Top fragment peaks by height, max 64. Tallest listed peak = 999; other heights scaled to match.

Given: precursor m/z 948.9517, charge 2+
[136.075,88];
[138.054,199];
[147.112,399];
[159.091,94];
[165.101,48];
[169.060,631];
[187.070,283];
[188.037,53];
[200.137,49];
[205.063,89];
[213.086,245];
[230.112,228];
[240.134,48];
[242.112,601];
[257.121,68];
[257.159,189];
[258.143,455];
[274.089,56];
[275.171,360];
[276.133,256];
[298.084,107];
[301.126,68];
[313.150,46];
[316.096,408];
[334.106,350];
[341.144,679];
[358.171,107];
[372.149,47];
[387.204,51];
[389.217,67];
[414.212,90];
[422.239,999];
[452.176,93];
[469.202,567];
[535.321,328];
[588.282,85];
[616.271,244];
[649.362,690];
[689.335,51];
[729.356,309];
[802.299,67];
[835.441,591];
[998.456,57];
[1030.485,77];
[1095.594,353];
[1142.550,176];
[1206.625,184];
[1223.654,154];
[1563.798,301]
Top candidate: [Acetyl]-SGM[Oxidation]PDQQFLWNIFQK 0.99
PTMs: acetylation on the N-terminus and oxidation on M3
Chemical formula: C87H125N21O25S
Calculated monoisotopic mass: 1895.8876 Da
Mass error: +0.6 ppm
Share of listed intensity explained: 82%
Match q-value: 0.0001
Organism: Aedes aegypti
Precursor neutral mass: 1895.889 Da
Order not fixed by the main ion series: S1-G2, P4-Q6, F8-L9
Ions assigned:
* 147.112 = y1
* 159.091 = immonium W
* 169.060 = b2-H2O
* 187.070 = b2
* 205.063 = internal GM[Oxidation]
* 213.086 = internal PD
* 257.121 = internal QQ
* 257.159 = y2-H2O
* 258.143 = y2-NH3
* 275.171 = y2
* 276.133 = internal QF
* 301.126 = internal WN
* 316.096 = b3-H2O
* 334.106 = b3
* 341.144 = internal PDQ
* 372.149 = internal DQQ
* 389.217 = internal QFL
* 414.212 = internal LWN
* 422.239 = y3
* 469.202 = internal PDQQ
* 535.321 = y4
* 616.271 = internal PDQQF
* 649.362 = y5
* 729.356 = internal PDQQFL
* 802.299 = b7
* 835.441 = y6
* 998.456 = b9-CH4SO
* 1095.594 = y8
* 1206.625 = y9-NH3
* 1223.654 = y9
* 1563.798 = y12

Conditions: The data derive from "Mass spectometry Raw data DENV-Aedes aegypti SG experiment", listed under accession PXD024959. Species listed for the study: Aedes aegypti and Dengue virus. Enzymatic digestion was performed using trypsin.